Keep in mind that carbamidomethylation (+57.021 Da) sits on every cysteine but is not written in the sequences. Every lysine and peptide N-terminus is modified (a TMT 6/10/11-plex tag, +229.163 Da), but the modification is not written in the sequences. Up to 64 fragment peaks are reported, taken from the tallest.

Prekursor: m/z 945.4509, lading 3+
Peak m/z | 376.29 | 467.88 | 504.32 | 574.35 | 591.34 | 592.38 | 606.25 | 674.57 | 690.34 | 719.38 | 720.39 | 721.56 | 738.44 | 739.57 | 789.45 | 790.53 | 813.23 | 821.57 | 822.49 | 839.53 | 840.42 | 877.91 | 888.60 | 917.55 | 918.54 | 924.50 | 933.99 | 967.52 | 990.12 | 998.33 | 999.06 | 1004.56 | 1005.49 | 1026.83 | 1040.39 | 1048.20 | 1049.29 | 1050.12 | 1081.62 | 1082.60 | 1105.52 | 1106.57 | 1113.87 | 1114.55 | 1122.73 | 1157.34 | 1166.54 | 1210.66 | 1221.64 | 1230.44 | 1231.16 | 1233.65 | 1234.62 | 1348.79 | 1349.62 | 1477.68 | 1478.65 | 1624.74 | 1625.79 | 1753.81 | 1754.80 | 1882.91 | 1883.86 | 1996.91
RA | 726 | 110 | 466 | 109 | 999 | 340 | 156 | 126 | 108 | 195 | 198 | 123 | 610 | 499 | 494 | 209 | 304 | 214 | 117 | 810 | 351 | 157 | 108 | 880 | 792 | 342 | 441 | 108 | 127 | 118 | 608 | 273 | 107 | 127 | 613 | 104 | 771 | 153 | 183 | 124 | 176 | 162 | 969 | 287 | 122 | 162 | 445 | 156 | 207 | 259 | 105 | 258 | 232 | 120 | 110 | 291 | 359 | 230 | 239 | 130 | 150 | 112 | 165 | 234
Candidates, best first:
1. WCNVQSTQDEFEELTM[Oxidation]SQK, 0.99
PTMs: oxidation on M16
Formula: C115[13C]8H190N28[15N]2O42S2
Mass error: +0.2 ppm
Backbone bonds with an ion: 16 of 18
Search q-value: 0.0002
Species: Homo sapiens
Neutral mass: 2833.331 Da
Ion assignments:
y1 376.29
y2 504.32
y3 591.34
y4 738.44
y5 839.53
y7 1081.62
y8 1210.66
b3 690.34
b4 789.45
b5 917.55
b6 1004.56
b7 1105.52
b8 1233.65
b9 1348.79
b10 1477.68
b11 1624.74
b11^2+ 813.23
b12 1753.81
b13 1882.91
b14^2+ 998.33
b15^2+ 1049.29
b16^2+ 1122.73
b18^2+ 1230.44
y3-17 574.35
y4-18 720.39
y5-18 821.57
b16-18^2+ 1113.87
b17-18^2+ 1157.34
y3 isotope 592.38
b4 isotope 790.53
y5 isotope 840.42
b6 isotope 1005.49
y7 isotope 1082.60
b8 isotope 1234.62
b9 isotope 1349.62
b11 isotope 1625.79
b12 isotope 1754.80

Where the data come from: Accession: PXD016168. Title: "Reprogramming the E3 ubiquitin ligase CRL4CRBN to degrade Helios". The biological source of the sample is Homo sapiens. Experimental condition: run type: fraction series; strain: Jurkat; material: cells; health: T-cell acute lymphoblastic leukemia cell line; time: 4 hours; tmt channels: vehicle (DMSO) x3, ALV1 1 µM, ALV2 1 µM; fraction: 23. The protease used was trypsin. Mass spectrometer: Orbitrap Fusion Lumos. Fragmentation method: CID. MS2 resolution: low (0.5 m/z tolerance).